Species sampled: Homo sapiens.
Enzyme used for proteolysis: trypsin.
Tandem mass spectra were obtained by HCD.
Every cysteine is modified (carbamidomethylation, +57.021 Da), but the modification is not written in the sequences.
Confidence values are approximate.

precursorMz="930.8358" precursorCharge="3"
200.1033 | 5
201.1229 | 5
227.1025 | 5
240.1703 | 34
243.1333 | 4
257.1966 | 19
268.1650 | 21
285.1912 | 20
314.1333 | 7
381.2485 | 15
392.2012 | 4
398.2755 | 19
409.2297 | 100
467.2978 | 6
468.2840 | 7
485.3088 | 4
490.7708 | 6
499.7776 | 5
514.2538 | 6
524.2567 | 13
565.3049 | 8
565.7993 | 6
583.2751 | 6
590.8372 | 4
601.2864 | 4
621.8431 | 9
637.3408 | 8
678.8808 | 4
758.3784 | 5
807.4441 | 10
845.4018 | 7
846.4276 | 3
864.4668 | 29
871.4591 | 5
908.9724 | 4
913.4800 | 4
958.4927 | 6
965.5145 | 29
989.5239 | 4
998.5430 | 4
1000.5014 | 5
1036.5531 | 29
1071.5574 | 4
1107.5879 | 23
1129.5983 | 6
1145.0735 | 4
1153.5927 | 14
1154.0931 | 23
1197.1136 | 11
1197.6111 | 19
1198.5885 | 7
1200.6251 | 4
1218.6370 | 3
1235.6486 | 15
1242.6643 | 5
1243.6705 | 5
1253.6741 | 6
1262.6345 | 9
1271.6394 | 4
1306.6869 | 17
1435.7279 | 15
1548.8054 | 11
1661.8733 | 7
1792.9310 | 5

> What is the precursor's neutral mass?
M = (m/z − 1.00728) × 3 = 2789.486 Da.

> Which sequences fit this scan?
[Carbamyl]-KLISPESTVMLLEAQAATGGIIDPHR
Posterior probability: 99%

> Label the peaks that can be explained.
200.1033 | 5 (internal-AQ)
201.1229 | 5 (internal-IS)
227.1025 | 5 (internal-PE)
240.1703 | 34 (unknown)
243.1333 | 4 (internal-LE)
257.1966 | 19 (a2)
268.1650 | 21 (b2-NH3)
285.1912 | 20 (b2)
314.1333 | 7 (internal-SPE)
381.2485 | 15 (b3-NH3)
392.2012 | 4 (y3-NH3)
398.2755 | 19 (b3)
409.2297 | 100 (y3)
467.2978 | 6 (b4-H2O)
468.2840 | 7 (b4-NH3)
485.3088 | 4 (b4)
490.7708 | 6 (b9-H2O(2+))
499.7776 | 5 (b9(2+))
514.2538 | 6 (internal-PESTV)
524.2567 | 13 (y4)
565.3049 | 8 (b10(2+))
565.7993 | 6 (unknown)
583.2751 | 6 (unknown)
590.8372 | 4 (unknown)
601.2864 | 4 (unknown)
621.8431 | 9 (b11(2+))
637.3408 | 8 (y5)
678.8808 | 4 (unknown)
758.3784 | 5 (unknown)
807.4441 | 10 (y7)
845.4018 | 7 (unknown)
846.4276 | 3 (unknown)
864.4668 | 29 (y8)
871.4591 | 5 (unknown)
908.9724 | 4 (unknown)
913.4800 | 4 (b17(2+))
958.4927 | 6 (unknown)
965.5145 | 29 (y9)
989.5239 | 4 (unknown)
998.5430 | 4 (b9)
1000.5014 | 5 (unknown)
1036.5531 | 29 (y10)
1071.5574 | 4 (unknown)
1107.5879 | 23 (y11)
1129.5983 | 6 (b10)
1145.0735 | 4 (y22-NH3(2+))
1153.5927 | 14 (y22(2+))
1154.0931 | 23 (y22(2+) 13C)
1197.1136 | 11 (y23(2+))
1197.6111 | 19 (y23(2+) 13C)
1198.5885 | 7 (unknown)
1200.6251 | 4 (unknown)
1218.6370 | 3 (unknown)
1235.6486 | 15 (y12)
1242.6643 | 5 (b11)
1243.6705 | 5 (b11 13C)
1253.6741 | 6 (unknown)
1262.6345 | 9 (unknown)
1271.6394 | 4 (unknown)
1306.6869 | 17 (y13)
1435.7279 | 15 (y14)
1548.8054 | 11 (y15)
1661.8733 | 7 (unknown)
1792.9310 | 5 (y17)